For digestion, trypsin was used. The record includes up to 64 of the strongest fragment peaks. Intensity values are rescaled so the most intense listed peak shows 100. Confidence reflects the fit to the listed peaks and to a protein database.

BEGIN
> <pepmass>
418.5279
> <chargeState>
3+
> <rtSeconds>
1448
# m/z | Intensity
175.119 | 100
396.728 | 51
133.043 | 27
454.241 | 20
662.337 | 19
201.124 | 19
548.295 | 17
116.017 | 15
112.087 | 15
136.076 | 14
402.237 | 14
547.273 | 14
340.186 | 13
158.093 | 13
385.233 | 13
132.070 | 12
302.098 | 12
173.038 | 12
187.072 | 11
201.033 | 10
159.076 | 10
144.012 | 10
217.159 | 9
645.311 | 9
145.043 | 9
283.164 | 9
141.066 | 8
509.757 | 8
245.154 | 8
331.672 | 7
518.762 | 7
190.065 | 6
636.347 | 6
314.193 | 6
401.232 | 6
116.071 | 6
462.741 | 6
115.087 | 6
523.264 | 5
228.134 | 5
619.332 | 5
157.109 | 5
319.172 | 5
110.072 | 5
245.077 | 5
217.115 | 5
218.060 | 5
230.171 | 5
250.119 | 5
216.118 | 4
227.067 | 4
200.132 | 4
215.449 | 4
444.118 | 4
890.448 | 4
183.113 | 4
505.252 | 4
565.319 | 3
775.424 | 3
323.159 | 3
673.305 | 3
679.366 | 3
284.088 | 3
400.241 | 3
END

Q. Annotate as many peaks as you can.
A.
y(1): 175.119
y(4): 565.319
y(4)++: 283.164
y(5): 679.366
y(5)++: 340.186
y(6)++: 396.728
y(7)++: 454.241
y(8)++: 518.762
y(9)++: 547.273
b(2): 218.060
y(1)-H2O: 157.109
y(1)-NH3: 158.093
y(2)-NH3: 314.193
y(3)-NH3: 385.233
y(4)-NH3: 548.295
y(5)-NH3: 662.337
y(5)-NH3++: 331.672
y(6)-NH3: 775.424
y(7)-NH3: 890.448
y(8)-H2O++: 509.757
b(4)-H2O: 444.118
a(1): 133.043
a(2): 190.065
internal GE-CO: 159.076
internal GE: 187.072
internal ED-H2O: 227.067
internal LN: 228.134
internal ED: 245.077
internal GED-H2O: 284.088
internal GED: 302.098
internal NYAR: 505.252
imm R-NH3: 112.087
imm Y: 136.076

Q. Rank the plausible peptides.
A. C[+57.0215]GEDLNYARR (99%)

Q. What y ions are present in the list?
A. y1, y4, y5, y6, y7, y8 and y9.

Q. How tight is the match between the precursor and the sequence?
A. The error is 0.0 ppm, given a calculated m/z of 418.5279.

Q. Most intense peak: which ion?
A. The ion observed at m/z 175.119 is y(1). It represents the last residue (R), charge 1+.

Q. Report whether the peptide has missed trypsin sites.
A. 1, after R9.